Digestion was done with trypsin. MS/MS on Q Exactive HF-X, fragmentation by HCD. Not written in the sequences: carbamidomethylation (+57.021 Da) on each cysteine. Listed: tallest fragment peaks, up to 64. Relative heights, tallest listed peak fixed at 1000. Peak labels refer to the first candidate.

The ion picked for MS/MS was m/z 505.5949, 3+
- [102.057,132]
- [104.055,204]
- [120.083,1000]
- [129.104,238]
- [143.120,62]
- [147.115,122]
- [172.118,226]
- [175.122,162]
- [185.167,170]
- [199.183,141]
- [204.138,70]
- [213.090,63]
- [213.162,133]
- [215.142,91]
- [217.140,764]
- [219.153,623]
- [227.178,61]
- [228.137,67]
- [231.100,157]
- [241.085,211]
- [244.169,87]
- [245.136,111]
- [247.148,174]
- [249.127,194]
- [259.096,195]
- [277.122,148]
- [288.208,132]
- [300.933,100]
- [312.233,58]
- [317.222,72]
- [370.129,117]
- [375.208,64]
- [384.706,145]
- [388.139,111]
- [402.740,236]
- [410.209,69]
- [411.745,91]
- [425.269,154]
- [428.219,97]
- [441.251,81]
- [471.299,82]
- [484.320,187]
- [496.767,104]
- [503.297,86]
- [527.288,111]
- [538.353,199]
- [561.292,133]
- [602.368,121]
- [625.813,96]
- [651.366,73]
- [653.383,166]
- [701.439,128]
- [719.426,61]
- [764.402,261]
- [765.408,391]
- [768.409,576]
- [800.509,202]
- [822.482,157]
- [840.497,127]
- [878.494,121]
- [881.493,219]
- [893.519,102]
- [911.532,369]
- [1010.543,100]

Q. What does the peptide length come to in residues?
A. Peptide length = 12 residues.

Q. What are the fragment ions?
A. 102.057 = imm E | 120.083 = imm F | 175.122 = y1 | 219.153 = a2 | 247.148 = b2 | 288.208 = y2 | 370.129 = int EEE-H2O | 384.706 = y6++ | 388.139 = int EEE | 425.269 = y3 | 441.251 = y7++ | 496.767 = y8-H2O++ | 538.353 = y4 | 561.292 = y9-H2O++ | 625.813 = y10-H2O++ | 653.383 = y5 | 768.409 = y6 | 881.493 = y7 | 1010.543 = y8

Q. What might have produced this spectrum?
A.
* VFEEELN(deam)DLHLR, 0.99

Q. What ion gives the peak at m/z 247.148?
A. The m/z 247.148 peak is b2, meaning the first 2 residues (VF), charge 1+.

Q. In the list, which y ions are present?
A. y1, y2, y3, y4, y5, y6, y7 and y8.

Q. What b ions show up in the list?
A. b2.

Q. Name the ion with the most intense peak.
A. At m/z 120.083: imm F, corresponding to the immonium ion of phenylalanine.